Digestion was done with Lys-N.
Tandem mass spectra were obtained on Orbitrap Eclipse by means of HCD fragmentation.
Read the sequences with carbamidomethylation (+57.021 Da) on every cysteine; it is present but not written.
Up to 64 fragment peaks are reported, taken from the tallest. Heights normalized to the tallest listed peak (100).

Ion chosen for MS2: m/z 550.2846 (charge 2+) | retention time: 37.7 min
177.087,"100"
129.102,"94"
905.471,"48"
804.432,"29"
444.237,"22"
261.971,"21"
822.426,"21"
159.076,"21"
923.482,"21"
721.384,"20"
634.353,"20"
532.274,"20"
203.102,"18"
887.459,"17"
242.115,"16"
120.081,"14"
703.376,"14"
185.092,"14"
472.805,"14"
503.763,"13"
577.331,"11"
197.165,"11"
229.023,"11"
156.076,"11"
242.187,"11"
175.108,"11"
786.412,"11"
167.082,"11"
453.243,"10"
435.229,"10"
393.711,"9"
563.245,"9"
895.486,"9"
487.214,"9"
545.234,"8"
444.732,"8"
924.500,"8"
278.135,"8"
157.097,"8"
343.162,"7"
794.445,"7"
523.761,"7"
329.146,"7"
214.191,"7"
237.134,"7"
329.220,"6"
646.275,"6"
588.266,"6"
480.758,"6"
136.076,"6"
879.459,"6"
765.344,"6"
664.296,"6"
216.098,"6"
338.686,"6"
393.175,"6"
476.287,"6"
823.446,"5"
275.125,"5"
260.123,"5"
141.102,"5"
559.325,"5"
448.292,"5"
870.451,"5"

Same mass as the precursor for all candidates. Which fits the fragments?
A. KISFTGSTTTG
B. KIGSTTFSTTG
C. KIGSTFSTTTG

Best fit: A

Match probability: 99%
Peak annotations: 120.081: F immonium, 159.076: y2-H2O, 175.108: internal TT-CO, 177.087: y2, 185.092: internal TT-H2O, 203.102: internal TT, 214.191: a2, 242.187: b2, 260.123: y3-H2O, 278.135: y3, 329.220: b3, 393.175: internal SFTG, 448.292: a4, 453.243: b9-H2O++, 476.287: b4, 503.763: b10-H2O++, 559.325: b5-H2O, 577.331: b5, 634.353: b6, 703.376: b7-H2O, 721.384: b7, 794.445: a8, 804.432: b8-H2O, 822.426: b8, 895.486: a9, 905.471: b9-H2O, 923.482: b9